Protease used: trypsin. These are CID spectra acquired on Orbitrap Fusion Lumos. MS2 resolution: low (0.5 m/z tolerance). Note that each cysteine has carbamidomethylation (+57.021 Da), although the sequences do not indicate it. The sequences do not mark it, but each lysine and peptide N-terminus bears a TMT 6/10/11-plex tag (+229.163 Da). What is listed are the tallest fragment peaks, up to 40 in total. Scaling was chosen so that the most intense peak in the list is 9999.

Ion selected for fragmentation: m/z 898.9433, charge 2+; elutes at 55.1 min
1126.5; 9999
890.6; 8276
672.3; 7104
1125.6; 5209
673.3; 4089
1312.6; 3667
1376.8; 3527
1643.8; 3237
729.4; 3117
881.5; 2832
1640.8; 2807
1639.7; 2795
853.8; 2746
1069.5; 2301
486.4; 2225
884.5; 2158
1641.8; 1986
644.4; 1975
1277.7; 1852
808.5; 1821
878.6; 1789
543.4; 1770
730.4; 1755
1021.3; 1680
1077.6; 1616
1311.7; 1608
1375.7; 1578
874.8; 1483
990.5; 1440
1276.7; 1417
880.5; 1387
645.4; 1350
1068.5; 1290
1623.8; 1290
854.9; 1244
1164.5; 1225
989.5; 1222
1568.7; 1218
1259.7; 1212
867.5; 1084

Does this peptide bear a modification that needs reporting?
No.

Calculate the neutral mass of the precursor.
With 1.00728 as the proton mass, (m/z − 1.00728) × 2 = 1795.872 Da.

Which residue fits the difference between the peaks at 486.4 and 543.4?
Measured gap 57.0 versus residue mass 57.0: a match to glycine (G).

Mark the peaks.
1068.5 y9 | 1125.6 y10 +G | 1311.7 y12 +GE | 486.4 b3 +GAQ | 543.4 b4 +G | 672.3 b5 +E | 729.4 b6 +G | 989.5 b8 +PY | 1276.7 b11 +SSL | 1375.7 b12 +V | 1259.7 b11-NH3 | 644.4 a5 | 808.5 y7 or b7-H2O | 673.3 b5 isotope | 730.4 b6 isotope

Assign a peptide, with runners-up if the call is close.
1. GAQGEGPYSSLVSCR (firm, 99%)

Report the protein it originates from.
Integrin beta-4 (ITGB4, P16144), residues 1200 to 1214.

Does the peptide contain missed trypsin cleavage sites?
Zero.